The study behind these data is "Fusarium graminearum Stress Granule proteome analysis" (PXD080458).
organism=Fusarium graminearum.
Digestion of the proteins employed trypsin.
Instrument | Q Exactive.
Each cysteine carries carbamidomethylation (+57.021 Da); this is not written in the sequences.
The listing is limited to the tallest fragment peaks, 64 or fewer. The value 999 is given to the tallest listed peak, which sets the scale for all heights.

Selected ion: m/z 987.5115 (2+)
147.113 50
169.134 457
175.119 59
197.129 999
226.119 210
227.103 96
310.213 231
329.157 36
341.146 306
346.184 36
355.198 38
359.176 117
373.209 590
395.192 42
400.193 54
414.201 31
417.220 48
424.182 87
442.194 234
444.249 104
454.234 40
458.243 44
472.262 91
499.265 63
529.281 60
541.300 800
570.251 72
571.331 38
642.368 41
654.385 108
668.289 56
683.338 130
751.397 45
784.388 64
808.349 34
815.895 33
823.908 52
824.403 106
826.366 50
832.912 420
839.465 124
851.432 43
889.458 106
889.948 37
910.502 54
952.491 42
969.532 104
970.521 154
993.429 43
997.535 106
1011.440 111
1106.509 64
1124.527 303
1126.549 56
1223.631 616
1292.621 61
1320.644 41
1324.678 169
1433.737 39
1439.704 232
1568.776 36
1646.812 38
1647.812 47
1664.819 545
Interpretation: PVIPQDTPESAGQIPAPEK - 99%
Modified residues: none | Monoisotopic mass: 1973.0106 Da | Intensity explained: 77% | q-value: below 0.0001 | Protein match: Uridylate kinase (FUG_LOCUS425948, A0A679NCY0) | Residues: 42-60 | Protein's organism: Gibberella zeae | Residues whose order the peaks leave open: P1-V2, P8-E9, G12-Q13, P17-E18
Assignments: 147.11 y1, 169.13 a2, 197.13 b2, 226.12 PQ internal, 227.10 PE internal, 310.21 b3, 341.15 PQD internal, 355.20 y3-H2O, 373.21 y3, 395.19 PAPE internal, 442.19 PQDT internal, 444.25 y4, 454.23 IPQD internal, 541.30 y5, 570.25 PESAGQ internal, 654.39 y6, 668.29 PQDTPE internal, 751.40 b7, 784.39 y15^2, 823.91 y16-H2O^2, 824.40 y16-NH3^2, 832.91 y16^2, 839.47 y8, 889.46 y17^2, 910.50 y9, 997.54 y10, 1223.63 y12, 1320.64 b13, 1324.68 y13, 1433.74 b14, 1439.70 y14, 1646.81 y16-H2O, 1647.81 y16-H2O isotope, 1664.82 y16